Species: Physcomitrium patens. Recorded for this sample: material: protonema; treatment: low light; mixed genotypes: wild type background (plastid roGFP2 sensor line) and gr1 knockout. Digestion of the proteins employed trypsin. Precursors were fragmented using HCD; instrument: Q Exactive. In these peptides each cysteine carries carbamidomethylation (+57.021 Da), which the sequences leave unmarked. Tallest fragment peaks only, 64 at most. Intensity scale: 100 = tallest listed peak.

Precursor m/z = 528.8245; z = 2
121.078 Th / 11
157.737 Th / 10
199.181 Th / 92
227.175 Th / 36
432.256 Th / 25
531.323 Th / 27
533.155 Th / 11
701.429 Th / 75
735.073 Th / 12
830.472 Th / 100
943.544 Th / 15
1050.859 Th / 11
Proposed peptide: LLEGLVSGLR (confidence 99%)
Mods: none
Error: +0.5 ppm
Matched intensity: 83%
Taxon: Physcomitrium patens
Order taken from the database: G4-L5, S7-R10
Ions assigned: y8 = 830.472; a2 = 199.181; y7 = 701.429; b2 = 227.175; y5 = 531.323; y4 = 432.256